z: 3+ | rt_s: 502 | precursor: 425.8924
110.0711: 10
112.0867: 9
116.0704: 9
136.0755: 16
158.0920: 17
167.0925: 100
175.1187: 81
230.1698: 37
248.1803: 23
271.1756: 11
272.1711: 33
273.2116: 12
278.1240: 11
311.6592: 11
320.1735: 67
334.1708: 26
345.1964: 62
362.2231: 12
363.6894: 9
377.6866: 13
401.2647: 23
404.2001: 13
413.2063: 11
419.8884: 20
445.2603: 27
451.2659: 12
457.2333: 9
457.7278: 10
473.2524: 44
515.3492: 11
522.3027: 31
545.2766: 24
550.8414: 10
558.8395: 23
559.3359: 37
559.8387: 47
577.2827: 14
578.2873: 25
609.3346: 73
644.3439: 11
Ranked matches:
1) [+229.1629]-DQH[+57.0215]SAYLR: 0.90
Modified residues: a TMT 6/10/11-plex tag on the N-terminus and carbamidomethylation on H3
Calculated mass: 1274.6570 Da
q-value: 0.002
Source protein: Putative GTP binding protein (CTHT_0001700, G0RZ49)
Position in protein: 121-128
Species: Chaetomium thermophilum
Order not shown by the fragments: Y6-L7
Fragment matches: 110.0711 = immonium H; 112.0867 = immonium R-NH3; 136.0755 = immonium Y; 158.0920 = y1-NH3; 175.1187 = y1; 230.1698 = tag ion; 271.1756 = y2-NH3; 334.1708 = b3++; 345.1964 = b1; 377.6866 = b4++; 404.2001 = b5-H2O++; 413.2063 = b5++; 419.8884 = prec-H2O+++; 445.2603 = a2; 451.2659 = y3; 457.2333 = y7-H2O++; 457.7278 = y7-NH3++; 473.2524 = b2; 522.3027 = y4; 609.3346 = y5

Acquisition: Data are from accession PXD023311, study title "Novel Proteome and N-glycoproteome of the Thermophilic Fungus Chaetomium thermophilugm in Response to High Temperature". Organism of origin: Thermochaetoides thermophila. Experimental condition: strain: CGMCC 3.17990; material: mycelium; medium: CCM medium; time: 3 days growth; temperature: 30, 50 and 55 °C mixed in one TMT set; fraction: 13. Enzyme: trypsin. How were the spectra acquired? On Q Exactive Plus, using HCD.